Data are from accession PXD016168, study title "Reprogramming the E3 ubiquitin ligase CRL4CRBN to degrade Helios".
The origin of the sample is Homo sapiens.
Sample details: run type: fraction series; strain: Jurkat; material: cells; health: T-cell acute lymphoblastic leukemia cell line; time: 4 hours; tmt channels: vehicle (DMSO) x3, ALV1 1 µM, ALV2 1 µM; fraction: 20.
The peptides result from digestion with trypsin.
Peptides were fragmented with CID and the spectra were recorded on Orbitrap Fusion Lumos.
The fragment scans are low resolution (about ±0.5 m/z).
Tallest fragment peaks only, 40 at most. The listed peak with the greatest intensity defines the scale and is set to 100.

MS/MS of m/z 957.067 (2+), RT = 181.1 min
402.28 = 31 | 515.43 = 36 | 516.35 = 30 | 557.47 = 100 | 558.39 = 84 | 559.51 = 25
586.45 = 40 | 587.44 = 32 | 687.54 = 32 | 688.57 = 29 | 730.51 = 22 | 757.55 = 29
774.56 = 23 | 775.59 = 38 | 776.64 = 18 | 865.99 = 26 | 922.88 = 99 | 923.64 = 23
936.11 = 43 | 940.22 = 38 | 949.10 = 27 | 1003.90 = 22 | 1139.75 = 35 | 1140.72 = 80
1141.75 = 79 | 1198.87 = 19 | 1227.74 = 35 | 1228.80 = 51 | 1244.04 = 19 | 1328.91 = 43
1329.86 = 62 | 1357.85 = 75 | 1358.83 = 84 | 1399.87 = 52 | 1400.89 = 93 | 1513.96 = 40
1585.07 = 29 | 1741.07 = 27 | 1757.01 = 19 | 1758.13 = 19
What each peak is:
  402.28 b2
  515.43 b3
  557.47 y5
  586.45 b4
  687.54 b5
  757.55 b6-17
  774.56 b6
  1139.75 y11
Likeliest peptide: (tmt)-TALATSPITVGDLGIVR (strong)
PTMs: a TMT 6/10/11-plex tag on the N-terminus
Explained intensity: 19%
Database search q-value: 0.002
Protein match: Probable splicing factor YJU2B (YJU2B, P13994)
Species: Homo sapiens
Observed mass: 1912.119 Da